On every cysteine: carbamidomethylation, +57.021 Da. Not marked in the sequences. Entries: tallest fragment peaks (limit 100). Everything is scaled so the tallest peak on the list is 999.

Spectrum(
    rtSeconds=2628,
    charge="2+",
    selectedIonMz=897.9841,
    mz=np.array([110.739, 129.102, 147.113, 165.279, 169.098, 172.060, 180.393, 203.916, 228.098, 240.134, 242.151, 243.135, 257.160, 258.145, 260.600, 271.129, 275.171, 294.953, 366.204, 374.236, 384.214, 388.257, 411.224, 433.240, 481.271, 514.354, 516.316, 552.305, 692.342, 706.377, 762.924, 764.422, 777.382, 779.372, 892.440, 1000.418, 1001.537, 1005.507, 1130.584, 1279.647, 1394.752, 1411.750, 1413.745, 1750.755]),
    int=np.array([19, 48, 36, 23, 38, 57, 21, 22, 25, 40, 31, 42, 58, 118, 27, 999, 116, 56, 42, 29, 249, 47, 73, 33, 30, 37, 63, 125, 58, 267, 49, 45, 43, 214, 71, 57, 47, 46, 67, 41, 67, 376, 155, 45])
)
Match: (+42.01)-EVLPALENNKEQIQK - 99%
Elemental formula: C78H131N21O27; Error: +0.7 ppm; Organism: Homo sapiens; Neutral mass: 1793.954 Da; Residues the ladder does not order: N8-E11
Ion assignments: 129.102: y1-H2O | 147.113: y1 | 169.098: internal-PA | 172.060: b1 | 242.151: internal-QI | 243.135: a2 | 257.160: y2-H2O | 258.145: y2-NH3 | 271.129: b2 | 275.171: y2 | 366.204: b3-H2O | 384.214: b3 | 388.257: y3 | 411.224: internal-PALE | 481.271: b4 | 516.316: y4 | 552.305: b5 | 706.377: y12++ | 762.924: y13++ | 1001.537: y8 | 1130.584: y9 | 1279.647: b11 | 1411.750: y12

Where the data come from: The sample derives from Homo sapiens. Proteolytic enzyme: trypsin. Fragmentation was done with HCD.